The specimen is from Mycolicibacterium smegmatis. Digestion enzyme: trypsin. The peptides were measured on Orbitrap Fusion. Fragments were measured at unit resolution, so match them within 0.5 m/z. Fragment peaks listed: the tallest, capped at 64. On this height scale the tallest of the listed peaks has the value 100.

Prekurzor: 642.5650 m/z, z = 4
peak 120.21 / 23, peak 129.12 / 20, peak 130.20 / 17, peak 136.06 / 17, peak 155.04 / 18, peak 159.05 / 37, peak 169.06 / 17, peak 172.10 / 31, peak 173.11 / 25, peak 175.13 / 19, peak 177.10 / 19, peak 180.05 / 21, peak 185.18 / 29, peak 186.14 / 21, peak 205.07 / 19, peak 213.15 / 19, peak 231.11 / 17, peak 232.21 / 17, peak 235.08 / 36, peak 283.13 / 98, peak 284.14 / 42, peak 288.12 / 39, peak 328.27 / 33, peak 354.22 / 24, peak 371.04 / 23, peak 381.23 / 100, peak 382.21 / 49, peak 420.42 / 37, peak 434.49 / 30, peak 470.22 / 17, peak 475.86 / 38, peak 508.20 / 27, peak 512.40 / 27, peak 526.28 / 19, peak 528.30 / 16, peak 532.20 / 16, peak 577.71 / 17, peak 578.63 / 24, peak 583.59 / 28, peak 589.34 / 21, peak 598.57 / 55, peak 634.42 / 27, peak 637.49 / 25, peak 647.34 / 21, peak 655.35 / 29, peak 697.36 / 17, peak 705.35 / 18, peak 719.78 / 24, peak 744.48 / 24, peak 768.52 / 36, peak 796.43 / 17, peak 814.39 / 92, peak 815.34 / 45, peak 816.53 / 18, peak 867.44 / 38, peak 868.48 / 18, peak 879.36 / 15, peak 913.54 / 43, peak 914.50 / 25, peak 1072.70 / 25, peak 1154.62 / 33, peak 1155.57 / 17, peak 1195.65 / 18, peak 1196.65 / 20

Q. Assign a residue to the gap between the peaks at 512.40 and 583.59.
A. Measured gap 71.19 versus residue mass 71.04: a match to alanine (A).

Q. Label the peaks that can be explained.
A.
* 381.23 = y3
* 814.39 = y8
* 598.57 = y12^2
* 815.34 = y8 M+1
* 913.54 = y9
* 867.44 = b8
* 768.52 = b7
* 1154.62 = b11
* 328.27 = b6^2
* 434.49 = b8^2
* 655.35 = b6
* 583.59 = y5
* 512.40 = y4
* 914.50 = y9 M+1
* 120.21 = imm F
* 129.12 = y1-H2O
* 526.28 = b5
* 1195.65 = y12
* 868.48 = b8 M+1
* 1155.57 = b11 M+1
* 796.43 = y8-H2O

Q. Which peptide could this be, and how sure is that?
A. LM[+15.9949]AGHELVTEGFAPGQVGSSAMPHK
Assignment confidence: 0.98
Runners-up: none close

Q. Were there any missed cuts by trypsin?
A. No, none.